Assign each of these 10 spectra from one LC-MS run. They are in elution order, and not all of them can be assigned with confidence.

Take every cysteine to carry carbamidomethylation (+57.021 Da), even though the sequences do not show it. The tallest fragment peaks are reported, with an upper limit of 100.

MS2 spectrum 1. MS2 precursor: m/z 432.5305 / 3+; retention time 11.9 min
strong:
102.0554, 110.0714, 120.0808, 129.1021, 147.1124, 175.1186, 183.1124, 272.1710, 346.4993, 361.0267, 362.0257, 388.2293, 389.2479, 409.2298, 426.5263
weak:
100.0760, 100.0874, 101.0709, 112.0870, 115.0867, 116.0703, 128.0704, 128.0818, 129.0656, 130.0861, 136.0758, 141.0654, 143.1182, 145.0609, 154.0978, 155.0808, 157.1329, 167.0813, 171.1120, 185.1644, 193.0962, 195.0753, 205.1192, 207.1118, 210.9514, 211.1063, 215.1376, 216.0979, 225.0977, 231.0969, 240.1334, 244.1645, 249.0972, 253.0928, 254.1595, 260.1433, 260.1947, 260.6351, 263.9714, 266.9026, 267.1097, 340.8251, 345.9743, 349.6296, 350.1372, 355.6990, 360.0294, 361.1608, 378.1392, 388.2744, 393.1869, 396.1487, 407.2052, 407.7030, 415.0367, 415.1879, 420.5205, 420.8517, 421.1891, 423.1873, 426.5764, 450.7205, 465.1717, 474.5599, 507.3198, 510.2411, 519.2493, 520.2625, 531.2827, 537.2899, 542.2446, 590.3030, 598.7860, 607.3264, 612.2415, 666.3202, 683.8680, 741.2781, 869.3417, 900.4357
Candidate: EEHSFEQHPR [confident]
Matched intensity: 42%
Bonds covered: 7 of 9
Protein: Protein kinase domain-containing protein (AXG93_1865s1120, A0A176WIU6)
Organism: Marchantia polymorpha
Measured neutral mass: 1294.570 Da
Fragment matches: 175.1186 = y1, 272.1710 = y2, 409.2298 = y3, 205.1192 = y3^2, 537.2899 = y4, 407.2052 = y6^2, 900.4357 = y7, 450.7205 = y7^2, 519.2493 = y8^2, 346.4993 = y8^3, 396.1487 = b3, 254.1595 = y2-18, 520.2625 = y4-17, 260.6351 = y4-17^2, 510.2411 = y8-18^2, 378.1392 = b3-18, 465.1717 = b4-18, 612.2415 = b5-18, 741.2781 = b6-18, 869.3417 = b7-18, 102.0554 = a1, 231.0969 = a2, 426.5263 = prec-18^3, 101.0709 = imm Q, 110.0714 = imm H, 112.0870 = imm R-17, 120.0808 = imm F, 407.7030 = y6^2 13C

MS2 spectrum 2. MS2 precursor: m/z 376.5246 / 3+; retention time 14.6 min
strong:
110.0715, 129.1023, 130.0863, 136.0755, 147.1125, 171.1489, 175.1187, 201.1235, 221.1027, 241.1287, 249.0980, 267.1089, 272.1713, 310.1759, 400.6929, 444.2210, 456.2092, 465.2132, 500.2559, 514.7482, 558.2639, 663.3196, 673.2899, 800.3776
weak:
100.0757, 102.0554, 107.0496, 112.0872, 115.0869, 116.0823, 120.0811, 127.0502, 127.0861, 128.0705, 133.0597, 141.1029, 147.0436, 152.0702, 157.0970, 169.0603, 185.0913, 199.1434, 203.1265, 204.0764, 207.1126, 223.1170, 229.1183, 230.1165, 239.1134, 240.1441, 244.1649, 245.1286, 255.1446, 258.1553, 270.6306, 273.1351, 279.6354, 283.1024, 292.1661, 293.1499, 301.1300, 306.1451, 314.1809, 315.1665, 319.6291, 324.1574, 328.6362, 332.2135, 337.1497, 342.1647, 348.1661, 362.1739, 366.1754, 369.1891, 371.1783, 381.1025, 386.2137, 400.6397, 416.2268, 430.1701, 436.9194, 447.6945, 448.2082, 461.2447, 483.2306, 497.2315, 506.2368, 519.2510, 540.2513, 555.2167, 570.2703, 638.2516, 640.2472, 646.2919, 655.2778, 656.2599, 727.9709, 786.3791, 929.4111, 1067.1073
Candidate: VVEHYNNPR [confident]
Matched intensity: 56%
Bonds covered: 8 of 8
Protein: Iron-sulfur cluster assembly protein (AXG93_4009s1160, A0A176W4R6)
Organism: Marchantia polymorpha
Measured neutral mass: 1126.552 Da
Fragment matches: 175.1187 = y1, 272.1713 = y2, 386.2137 = y3, 500.2559 = y4, 663.3196 = y5, 800.3776 = y6, 400.6929 = y6^2, 465.2132 = y7^2, 514.7482 = y8^2, 199.1434 = b2, 255.1446 = y2-17, 369.1891 = y3-17, 483.2306 = y4-17, 646.2919 = y5-17, 456.2092 = y7-18^2, 506.2368 = y8-17^2, 310.1759 = b3-18, 171.1489 = a2, 201.1235 = VE-28 internal, 229.1183 = VE internal, 239.1134 = EH-28 internal, 249.0980 = EH-18 internal, 267.1089 = EH internal, 273.1351 = HY-28 internal, 301.1300 = HY internal, 348.1661 = VEH-18 internal, 366.1754 = VEH internal, 430.1701 = EHY internal, 102.0554 = imm E, 110.0715 = imm H, 112.0872 = imm R-17, 136.0755 = imm Y

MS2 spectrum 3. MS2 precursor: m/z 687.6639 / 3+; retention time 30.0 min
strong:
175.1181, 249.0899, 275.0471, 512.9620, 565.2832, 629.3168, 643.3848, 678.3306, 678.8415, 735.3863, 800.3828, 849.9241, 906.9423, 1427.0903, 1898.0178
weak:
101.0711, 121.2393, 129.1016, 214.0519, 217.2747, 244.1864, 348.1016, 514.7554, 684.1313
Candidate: TM(+15.99)NNDLVQTQPSNRPSSR [fairly confident]
Matched intensity: 49%
Bonds covered: 8 of 17
Protein: Uncharacterized protein (AXG93_977s1220, A0A176WEH4)
Organism: Marchantia polymorpha
Measured neutral mass: 2059.970 Da
Fragment matches: 175.1181 = y1, 514.7554 = y9^2, 565.2832 = y10^2, 629.3168 = y11^2, 678.8415 = y12^2, 735.3863 = y13^2, 849.9241 = y15^2, 906.9423 = y16^2, 249.0899 = b2, 101.0711 = imm Q

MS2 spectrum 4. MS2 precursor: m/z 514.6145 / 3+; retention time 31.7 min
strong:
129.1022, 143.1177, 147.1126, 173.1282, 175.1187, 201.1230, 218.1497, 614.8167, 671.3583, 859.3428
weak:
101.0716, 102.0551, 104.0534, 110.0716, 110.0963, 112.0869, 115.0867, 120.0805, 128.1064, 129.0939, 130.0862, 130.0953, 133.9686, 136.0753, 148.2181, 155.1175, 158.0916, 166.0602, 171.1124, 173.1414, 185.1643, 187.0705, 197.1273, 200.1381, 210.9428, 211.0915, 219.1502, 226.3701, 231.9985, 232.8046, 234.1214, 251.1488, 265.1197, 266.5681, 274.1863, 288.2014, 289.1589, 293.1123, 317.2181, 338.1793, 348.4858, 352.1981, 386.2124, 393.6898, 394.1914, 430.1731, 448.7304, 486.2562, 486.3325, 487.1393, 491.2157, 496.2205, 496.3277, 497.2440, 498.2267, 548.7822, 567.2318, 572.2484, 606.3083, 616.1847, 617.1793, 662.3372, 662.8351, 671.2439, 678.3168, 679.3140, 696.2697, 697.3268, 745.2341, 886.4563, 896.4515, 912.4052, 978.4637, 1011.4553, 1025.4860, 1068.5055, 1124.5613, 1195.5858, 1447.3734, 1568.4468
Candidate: TVIGERPSQQEVAK [confident]
Matched intensity: 58%
Bonds covered: 6 of 13
Measured neutral mass: 1540.822 Da
Fragment matches: 147.1126 = y1, 218.1497 = y2, 317.2181 = y3, 886.4563 = y8, 614.8167 = y11^2, 671.3583 = y12^2, 201.1230 = b2, 129.1022 = y1-18, 130.0862 = y1-17, 200.1381 = y2-18, 606.3083 = y11-17^2, 173.1282 = a2, 143.1177 = IG-28 internal, 171.1124 = IG internal, 187.0705 = GE internal, 101.0716 = imm Q, 102.0551 = imm E, 112.0869 = imm R-17

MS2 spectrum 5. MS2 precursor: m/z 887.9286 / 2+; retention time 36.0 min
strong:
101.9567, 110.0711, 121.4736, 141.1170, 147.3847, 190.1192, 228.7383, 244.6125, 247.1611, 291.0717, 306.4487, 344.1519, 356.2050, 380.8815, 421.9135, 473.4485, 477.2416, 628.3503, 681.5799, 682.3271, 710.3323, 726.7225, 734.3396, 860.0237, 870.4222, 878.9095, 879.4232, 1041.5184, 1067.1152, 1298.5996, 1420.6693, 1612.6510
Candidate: AQRPPGVGYDAADTGSGR [tentative]
Measured neutral mass: 1773.843 Da
Fragment matches: 477.2416 = y5, 734.3396 = y8, 710.3323 = y15^2, 356.2050 = b3, 1041.5184 = b10, 1298.5996 = b13, 878.9095 = prec-18^2, 879.4232 = prec-17^2

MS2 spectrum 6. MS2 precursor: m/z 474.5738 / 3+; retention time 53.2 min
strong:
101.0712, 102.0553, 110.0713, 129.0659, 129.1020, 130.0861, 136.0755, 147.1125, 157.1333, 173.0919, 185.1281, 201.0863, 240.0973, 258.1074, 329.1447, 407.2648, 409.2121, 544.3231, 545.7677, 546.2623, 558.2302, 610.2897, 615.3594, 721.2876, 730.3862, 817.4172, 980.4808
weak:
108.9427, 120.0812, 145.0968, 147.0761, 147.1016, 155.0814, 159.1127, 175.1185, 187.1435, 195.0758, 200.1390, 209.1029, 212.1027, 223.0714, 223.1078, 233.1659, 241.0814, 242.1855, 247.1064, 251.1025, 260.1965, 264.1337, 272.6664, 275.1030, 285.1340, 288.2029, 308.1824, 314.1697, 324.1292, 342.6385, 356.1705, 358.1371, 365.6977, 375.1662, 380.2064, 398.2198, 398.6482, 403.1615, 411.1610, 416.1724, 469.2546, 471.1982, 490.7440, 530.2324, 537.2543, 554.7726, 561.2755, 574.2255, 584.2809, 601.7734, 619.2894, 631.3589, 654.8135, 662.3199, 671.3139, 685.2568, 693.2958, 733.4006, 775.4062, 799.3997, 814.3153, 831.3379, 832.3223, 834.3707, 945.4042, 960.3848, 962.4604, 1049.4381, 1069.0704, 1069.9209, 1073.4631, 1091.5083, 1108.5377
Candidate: LAEQYSDAHFIK [confident]
Matched intensity: 76%
Bonds covered: 11 of 11
Protein: Thioredoxin domain-containing protein (AXG93_4448s1140, A0A176VCP7)
Organism: Marchantia polymorpha
Measured neutral mass: 1420.700 Da
Fragment matches: 147.1125 = y1, 260.1965 = y2, 407.2648 = y3, 544.3231 = y4, 272.6664 = y4^2, 615.3594 = y5, 308.1824 = y5^2, 730.3862 = y6, 365.6977 = y6^2, 817.4172 = y7, 409.2121 = y7^2, 980.4808 = y8, 490.7440 = y8^2, 1108.5377 = y9, 554.7726 = y9^2, 619.2894 = y10^2, 654.8135 = y11^2, 185.1281 = b2, 314.1697 = b3, 129.1020 = y1-18, 130.0861 = y1-17, 242.1855 = y2-18, 799.3997 = y7-18, 1091.5083 = y9-17, 545.7677 = y9-18^2, 546.2623 = y9-17^2, 610.2897 = y10-18^2, 157.1333 = a2, 173.0919 = AE-28 internal, 201.0863 = AE internal, 209.1029 = AH internal, 223.1078 = YS-28 internal, 240.0973 = EQ-18 internal, 251.1025 = YS internal, 258.1074 = EQ internal, 285.1340 = HF internal, 324.1292 = DAH internal, 329.1447 = AEQ internal, 356.1705 = AHF internal, 398.2198 = HFI internal, 411.1610 = SDAH internal, 469.2546 = AHFI internal, 471.1982 = DAHF internal, 101.0712 = imm Q, 102.0553 = imm E, 110.0713 = imm H, 120.0812 = imm F, 136.0755 = imm Y

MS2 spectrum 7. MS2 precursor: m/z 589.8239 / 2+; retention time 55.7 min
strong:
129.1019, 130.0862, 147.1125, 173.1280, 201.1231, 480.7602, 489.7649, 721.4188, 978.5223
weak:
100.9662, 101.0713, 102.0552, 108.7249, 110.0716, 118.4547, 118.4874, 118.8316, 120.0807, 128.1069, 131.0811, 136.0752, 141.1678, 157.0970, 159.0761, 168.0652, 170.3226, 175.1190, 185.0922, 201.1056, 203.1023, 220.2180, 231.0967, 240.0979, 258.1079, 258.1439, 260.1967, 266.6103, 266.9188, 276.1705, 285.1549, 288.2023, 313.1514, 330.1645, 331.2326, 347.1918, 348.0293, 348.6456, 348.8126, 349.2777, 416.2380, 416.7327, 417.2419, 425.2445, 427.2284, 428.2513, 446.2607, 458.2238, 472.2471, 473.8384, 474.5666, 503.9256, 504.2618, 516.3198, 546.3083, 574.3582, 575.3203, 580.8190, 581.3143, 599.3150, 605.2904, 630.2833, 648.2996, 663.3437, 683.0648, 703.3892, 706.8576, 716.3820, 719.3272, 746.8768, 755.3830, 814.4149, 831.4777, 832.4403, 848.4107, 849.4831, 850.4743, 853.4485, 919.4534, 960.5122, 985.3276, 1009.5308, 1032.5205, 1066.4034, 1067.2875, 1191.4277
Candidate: SIEQFKDALK [confident]
Matched intensity: 69%
Bonds covered: 9 of 9
Protein: Phosphoglycerate kinase (AXG93_1543s1030, A0A176VXE6)
Organism: Marchantia polymorpha
Measured neutral mass: 1177.633 Da
Fragment matches: 147.1125 = y1, 260.1967 = y2, 331.2326 = y3, 446.2607 = y4, 574.3582 = y5, 721.4188 = y6, 849.4831 = y7, 425.2445 = y7^2, 978.5223 = y8, 489.7649 = y8^2, 546.3083 = y9^2, 201.1231 = b2, 330.1645 = b3, 458.2238 = b4, 605.2904 = b5, 848.4107 = b7, 919.4534 = b8, 129.1019 = y1-18, 130.0862 = y1-17, 428.2513 = y4-18, 831.4777 = y7-18, 416.2380 = y7-18^2, 416.7327 = y7-17^2, 960.5122 = y8-18, 480.7602 = y8-18^2, 173.1280 = a2, 580.8190 = prec-18^2, 581.3143 = prec-17^2, 240.0979 = EQ-18 internal, 258.1079 = EQ internal, 276.1705 = FK internal, 101.0713 = imm Q, 102.0552 = imm E, 120.0807 = imm F

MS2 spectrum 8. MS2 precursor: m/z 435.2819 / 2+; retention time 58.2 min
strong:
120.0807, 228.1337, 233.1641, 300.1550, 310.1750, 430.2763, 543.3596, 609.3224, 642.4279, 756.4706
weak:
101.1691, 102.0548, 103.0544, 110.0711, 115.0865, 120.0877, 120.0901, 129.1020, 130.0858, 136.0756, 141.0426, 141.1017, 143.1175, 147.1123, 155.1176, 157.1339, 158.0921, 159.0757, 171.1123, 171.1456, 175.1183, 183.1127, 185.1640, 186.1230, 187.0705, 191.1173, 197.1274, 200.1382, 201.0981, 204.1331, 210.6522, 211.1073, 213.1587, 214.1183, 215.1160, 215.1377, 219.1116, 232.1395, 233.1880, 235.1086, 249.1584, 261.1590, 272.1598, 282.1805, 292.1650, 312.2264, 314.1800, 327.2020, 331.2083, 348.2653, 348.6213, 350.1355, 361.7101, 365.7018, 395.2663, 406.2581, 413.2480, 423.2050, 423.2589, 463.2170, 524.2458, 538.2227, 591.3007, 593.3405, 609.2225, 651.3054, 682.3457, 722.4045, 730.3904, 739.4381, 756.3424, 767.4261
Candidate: INVIVVGR [confident]
Matched intensity: 38%
Bonds covered: 7 of 7
Protein: Uncharacterized protein (AXG93_3426s1170, A0A176VC39)
Organism: Marchantia polymorpha
Measured neutral mass: 868.549 Da
Fragment matches: 175.1183 = y1, 232.1395 = y2, 331.2083 = y3, 430.2763 = y4, 543.3596 = y5, 642.4279 = y6, 756.4706 = y7, 228.1337 = b2, 327.2020 = b3, 158.0921 = y1-17, 215.1160 = y2-17, 314.1800 = y3-17, 413.2480 = y4-17, 739.4381 = y7-17, 211.1073 = b2-17, 310.1750 = b3-17, 423.2589 = b4-17, 200.1382 = a2, 312.2264 = VIV internal

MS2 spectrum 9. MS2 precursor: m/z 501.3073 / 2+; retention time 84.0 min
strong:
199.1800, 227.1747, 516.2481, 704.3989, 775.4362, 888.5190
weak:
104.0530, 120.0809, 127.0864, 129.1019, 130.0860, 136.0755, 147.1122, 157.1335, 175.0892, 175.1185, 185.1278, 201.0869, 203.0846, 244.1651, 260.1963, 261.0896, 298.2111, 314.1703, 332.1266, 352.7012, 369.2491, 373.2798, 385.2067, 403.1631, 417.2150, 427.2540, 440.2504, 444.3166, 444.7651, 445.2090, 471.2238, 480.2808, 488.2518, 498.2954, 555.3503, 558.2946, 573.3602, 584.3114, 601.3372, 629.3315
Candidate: LLAMEALLK [confident]
Matched intensity: 89%
Bonds covered: 8 of 8
Protein: alpha,alpha-trehalose-phosphate synthase (UDP-forming) (AXG93_2852s1030, A0A176WKJ3)
Organism: Marchantia polymorpha
Measured neutral mass: 1000.600 Da
Fragment matches: 147.1122 = y1, 260.1963 = y2, 373.2798 = y3, 444.3166 = y4, 573.3602 = y5, 704.3989 = y6, 352.7012 = y6^2, 775.4362 = y7, 888.5190 = y8, 444.7651 = y8^2, 227.1747 = b2, 298.2111 = b3, 558.2946 = b5, 629.3315 = b6, 129.1019 = y1-18, 130.0860 = y1-17, 555.3503 = y5-18, 199.1800 = a2, 601.3372 = a6, 157.1335 = LA-28 internal, 175.0892 = AM-28 internal, 185.1278 = LA internal, 201.0869 = EA internal, 203.0846 = AM internal, 261.0896 = ME internal, 314.1703 = EAL internal, 332.1266 = AME internal, 403.1631 = AMEA internal, 427.2540 = EALL internal, 445.2090 = LAME internal, 104.0530 = imm M

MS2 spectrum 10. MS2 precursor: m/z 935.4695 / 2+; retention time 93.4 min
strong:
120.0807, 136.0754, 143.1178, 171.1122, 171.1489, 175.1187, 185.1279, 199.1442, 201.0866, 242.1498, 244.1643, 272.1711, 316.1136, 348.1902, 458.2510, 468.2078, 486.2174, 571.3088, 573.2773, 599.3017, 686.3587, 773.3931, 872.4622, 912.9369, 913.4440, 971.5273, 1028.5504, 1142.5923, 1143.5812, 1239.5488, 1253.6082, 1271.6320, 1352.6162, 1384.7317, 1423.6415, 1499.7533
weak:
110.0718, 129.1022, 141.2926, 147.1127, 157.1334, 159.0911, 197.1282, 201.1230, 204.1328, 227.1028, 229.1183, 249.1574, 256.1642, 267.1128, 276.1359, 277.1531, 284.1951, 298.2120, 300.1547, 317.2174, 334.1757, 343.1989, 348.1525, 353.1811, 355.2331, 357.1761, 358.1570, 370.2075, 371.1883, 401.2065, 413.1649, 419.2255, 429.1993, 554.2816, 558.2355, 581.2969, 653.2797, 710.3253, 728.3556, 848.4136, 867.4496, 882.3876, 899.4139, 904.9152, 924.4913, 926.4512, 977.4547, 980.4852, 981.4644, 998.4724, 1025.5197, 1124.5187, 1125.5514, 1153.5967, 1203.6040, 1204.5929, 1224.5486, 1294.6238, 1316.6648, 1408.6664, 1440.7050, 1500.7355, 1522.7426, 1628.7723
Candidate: GLAEDIENGVVSIDWPR [confident]
Matched intensity: 64%
Bonds covered: 15 of 16
Protein: SNU114 homolog (MARPO_0008s0107, A0A2R6XMT2)
Organism: Marchantia polymorpha
Measured neutral mass: 1868.924 Da
Fragment matches: 175.1187 = y1, 272.1711 = y2, 458.2510 = y3, 573.2773 = y4, 686.3587 = y5, 773.3931 = y6, 872.4622 = y7, 971.5273 = y8, 1028.5504 = y9, 1142.5923 = y10, 1271.6320 = y11, 1384.7317 = y12, 1499.7533 = y13, 1628.7723 = y14, 171.1122 = b2, 242.1498 = b3, 371.1883 = b4, 486.2174 = b5, 599.3017 = b6, 899.4139 = b9, 998.4724 = b10, 353.1811 = b4-18, 468.2078 = b5-18, 581.2969 = b6-18, 710.3253 = b7-18, 882.3876 = b9-17, 143.1178 = a2, 343.1989 = a4, 571.3088 = a6, 157.1334 = LA-28 internal, 171.1489 = VV-28 internal, 185.1279 = LA internal, 199.1442 = VV internal, 201.0866 = AE internal, 201.1230 = SI internal, 229.1183 = DI internal, 256.1642 = GVV internal, 316.1136 = AED internal, 357.1761 = IEN internal, 370.2075 = NGVV internal, 429.1993 = LAED internal, 159.0911 = imm W

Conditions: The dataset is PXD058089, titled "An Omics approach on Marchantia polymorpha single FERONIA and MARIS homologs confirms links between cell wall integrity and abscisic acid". The sample derives from Marchantia polymorpha. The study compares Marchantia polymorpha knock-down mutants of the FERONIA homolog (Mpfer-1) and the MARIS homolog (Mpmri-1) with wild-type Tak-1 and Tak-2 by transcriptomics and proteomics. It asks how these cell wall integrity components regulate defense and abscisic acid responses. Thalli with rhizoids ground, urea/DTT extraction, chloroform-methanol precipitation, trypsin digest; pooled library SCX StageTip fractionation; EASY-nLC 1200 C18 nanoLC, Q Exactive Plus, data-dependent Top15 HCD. The sample: run type: fraction series; material: thallus with rhizoids; pooled conditions: Tak-1, Tak-2, Mpfer-1, Mpmri-1; extract: strong cation exchange fractionation; fraction: SCX fraction 8. enzyme=trypsin. Data were collected with HCD fragmentation on Q Exactive Plus.